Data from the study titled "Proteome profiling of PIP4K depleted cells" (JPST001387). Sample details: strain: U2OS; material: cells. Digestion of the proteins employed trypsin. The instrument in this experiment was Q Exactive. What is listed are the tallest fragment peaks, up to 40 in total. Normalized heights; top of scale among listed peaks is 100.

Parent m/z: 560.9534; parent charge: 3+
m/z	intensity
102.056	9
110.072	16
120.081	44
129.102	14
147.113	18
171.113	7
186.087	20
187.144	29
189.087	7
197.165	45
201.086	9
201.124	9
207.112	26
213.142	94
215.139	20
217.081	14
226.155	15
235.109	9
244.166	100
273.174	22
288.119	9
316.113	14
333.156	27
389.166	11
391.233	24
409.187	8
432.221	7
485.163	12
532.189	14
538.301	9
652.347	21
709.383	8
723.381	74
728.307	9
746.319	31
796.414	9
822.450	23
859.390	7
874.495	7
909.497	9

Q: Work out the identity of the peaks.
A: 147.113: y1 +K | 244.166: y2 +P | 391.233: y3 +F | 538.301: y4 +F | 652.347: y5 +N | 723.381: y6 +A | 822.450: y7 +V | 215.139: b2 +IT | 746.319: b7 | 129.102: y1-H2O | 226.155: y2-H2O | 728.307: b7-H2O | 187.144: a2 | 171.113: internal VA | 186.087: internal AN | 189.087: internal TS | 201.086: internal EA | 217.081: internal SE | 288.119: internal SEA | 316.113: internal AED | 333.156: internal ANF | 389.166: internal TSEA | 409.187: internal NFF | 432.221: internal VANF | 102.056: imm. E | 120.081: imm. F

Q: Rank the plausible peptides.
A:
1. ITSEAEDLVANFFPK - 0.99

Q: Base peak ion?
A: The m/z 244.166 peak is y2, meaning the last 2 residues (PK), charge 1+.